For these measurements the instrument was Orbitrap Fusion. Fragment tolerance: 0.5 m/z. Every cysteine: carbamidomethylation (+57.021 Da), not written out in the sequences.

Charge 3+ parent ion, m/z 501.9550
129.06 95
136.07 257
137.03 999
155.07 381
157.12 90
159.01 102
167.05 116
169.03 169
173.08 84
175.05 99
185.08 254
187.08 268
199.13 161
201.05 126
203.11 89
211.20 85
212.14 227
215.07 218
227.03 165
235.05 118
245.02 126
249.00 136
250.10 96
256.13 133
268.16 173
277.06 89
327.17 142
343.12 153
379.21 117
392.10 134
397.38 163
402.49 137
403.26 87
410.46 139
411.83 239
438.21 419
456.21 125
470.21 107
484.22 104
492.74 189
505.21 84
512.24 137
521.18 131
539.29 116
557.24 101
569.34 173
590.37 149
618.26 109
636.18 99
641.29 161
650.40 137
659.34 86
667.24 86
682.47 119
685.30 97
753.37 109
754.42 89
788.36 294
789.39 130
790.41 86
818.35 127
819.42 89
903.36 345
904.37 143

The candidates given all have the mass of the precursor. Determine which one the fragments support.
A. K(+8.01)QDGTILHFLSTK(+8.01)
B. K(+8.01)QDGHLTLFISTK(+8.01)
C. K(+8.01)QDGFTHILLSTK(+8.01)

K(+8.01)QDGFTHILLSTK(+8.01), labeled C.

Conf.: 99%
Fragment matches: y1 +K(+8.01) 155.07, y2 +T 256.13, y3 +S 343.12, y4 +L 456.21, y5 +L 569.34, y6 +I 682.47, y7^2 +H 410.46, b6 685.30, b7^2 +H 411.83, y1-H2O 137.03, y4-H2O 438.21